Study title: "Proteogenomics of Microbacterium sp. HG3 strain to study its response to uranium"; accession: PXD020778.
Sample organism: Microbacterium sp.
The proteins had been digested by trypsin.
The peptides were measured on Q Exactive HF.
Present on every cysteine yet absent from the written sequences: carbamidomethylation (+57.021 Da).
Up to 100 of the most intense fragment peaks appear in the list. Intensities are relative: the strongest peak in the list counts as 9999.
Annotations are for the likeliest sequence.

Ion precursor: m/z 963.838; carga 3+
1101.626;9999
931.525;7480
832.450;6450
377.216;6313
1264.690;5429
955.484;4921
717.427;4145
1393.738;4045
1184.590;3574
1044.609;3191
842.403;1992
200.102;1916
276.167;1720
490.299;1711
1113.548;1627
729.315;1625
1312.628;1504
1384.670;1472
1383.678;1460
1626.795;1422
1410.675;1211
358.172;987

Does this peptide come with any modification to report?
No.

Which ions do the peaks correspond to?
internal AQ at 200.102, y2 at 276.167, internal SAAQ at 358.172, y3 at 377.216, y4 at 490.299, y6 at 717.427, b6 at 729.315, y7 at 832.450, b7 at 842.403, y8 at 931.525, b8 at 955.484, y9 at 1044.609, y10 at 1101.626, b10 at 1113.548, b11 at 1184.590, y11 at 1264.690, b12 at 1312.628, b13 at 1383.678, b13 13C at 1384.670, y12 at 1393.738

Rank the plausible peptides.
DIDRDNILSAAQALEYGIVDQVLTTR (prob. 99%)

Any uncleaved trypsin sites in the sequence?
The peptide has 1, after R4.

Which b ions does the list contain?
b6, b7, b8, b10, b11, b12 and b13.

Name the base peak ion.
For m/z 1101.626, the assignment is y10: the last 10 residues (GIVDQVLTTR), charge 1+.